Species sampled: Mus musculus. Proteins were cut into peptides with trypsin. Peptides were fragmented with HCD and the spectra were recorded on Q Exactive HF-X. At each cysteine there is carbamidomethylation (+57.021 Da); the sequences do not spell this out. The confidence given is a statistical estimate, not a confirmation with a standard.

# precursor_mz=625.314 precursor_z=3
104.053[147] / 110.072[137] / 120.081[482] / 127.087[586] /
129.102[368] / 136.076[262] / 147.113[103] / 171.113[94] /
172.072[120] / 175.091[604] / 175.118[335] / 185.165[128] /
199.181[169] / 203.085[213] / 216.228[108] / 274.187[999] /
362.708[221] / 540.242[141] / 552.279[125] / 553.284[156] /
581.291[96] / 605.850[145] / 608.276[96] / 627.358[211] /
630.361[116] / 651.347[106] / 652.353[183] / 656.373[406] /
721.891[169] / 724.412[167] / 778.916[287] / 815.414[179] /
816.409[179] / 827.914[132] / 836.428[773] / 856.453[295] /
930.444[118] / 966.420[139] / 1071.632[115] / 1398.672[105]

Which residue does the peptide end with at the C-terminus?
Arginine, symbol R.

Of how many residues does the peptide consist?
Its length is 17 residues.

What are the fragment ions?
M immonium 104.053, internal AV 171.113, a2 175.091, y1 175.118, b2 203.085, y2 274.187, y11^2 605.850, y6 630.361, y12^2 656.373, y13^2 721.891, y14^2 778.916, y15-NH3^2 827.914, y15^2 836.428, y8 856.453

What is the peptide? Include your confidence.
AMDNMTVRVPEAVADVR, secure, 99%

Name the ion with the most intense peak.
At m/z 274.187 the ion is y2, which denotes the last 2 residues (VR), charge 1+.